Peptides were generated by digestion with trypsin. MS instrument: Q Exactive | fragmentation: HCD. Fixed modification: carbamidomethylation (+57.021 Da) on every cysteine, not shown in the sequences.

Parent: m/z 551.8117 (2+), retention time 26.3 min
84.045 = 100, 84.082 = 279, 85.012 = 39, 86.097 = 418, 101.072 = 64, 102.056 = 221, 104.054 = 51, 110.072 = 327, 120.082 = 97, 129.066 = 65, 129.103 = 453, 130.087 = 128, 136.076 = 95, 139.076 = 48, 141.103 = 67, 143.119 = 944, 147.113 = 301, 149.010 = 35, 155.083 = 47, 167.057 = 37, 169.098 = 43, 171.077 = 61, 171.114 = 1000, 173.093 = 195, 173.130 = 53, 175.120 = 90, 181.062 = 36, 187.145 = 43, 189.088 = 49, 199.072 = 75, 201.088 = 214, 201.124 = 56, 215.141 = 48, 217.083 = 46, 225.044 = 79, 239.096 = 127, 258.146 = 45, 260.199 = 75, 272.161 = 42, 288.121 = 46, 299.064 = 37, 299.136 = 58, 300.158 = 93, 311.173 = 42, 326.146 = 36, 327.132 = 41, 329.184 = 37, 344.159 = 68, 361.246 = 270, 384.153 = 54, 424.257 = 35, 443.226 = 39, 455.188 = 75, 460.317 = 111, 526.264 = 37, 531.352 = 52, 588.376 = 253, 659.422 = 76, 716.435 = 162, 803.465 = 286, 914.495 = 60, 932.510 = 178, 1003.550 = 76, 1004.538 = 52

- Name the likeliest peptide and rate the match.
  VAESGAGAVTIK (very strong)

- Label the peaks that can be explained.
  m/z 84.045: immonium E-18
m/z 84.082: immonium K-17
m/z 86.097: immonium L/I
m/z 101.072: GA-28 internal
m/z 102.056: immonium E
m/z 129.066: GA internal
m/z 129.103: y1-18
m/z 130.087: y1-17
m/z 143.119: a2
m/z 147.113: y1
m/z 171.114: b2
m/z 173.093: AE-28 internal
m/z 173.130: VT-28 internal
m/z 187.145: TI-28 internal
m/z 189.088: ES-28 internal
m/z 199.072: ES-18 internal
m/z 201.088: AE internal
m/z 201.124: VT internal
m/z 215.141: TI internal
m/z 217.083: ES internal
m/z 260.199: y2
m/z 272.161: a3
m/z 288.121: AES internal
m/z 300.158: b3
m/z 329.184: GAVT internal
m/z 361.246: y3
m/z 460.317: y4
m/z 531.352: y5
m/z 588.376: y6
m/z 659.422: y7
m/z 716.435: y8
m/z 803.465: y9
m/z 914.495: y10-18
m/z 932.510: y10
m/z 1003.550: y11

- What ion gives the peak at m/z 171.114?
  m/z 171.114 = b2; the first 2 residues (VA), charge 1+.

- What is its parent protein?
  Dihydroorotate dehydrogenase (pyrD, Q1Q4L5, Kuenenia stuttgartiensis), residues 36 to 47.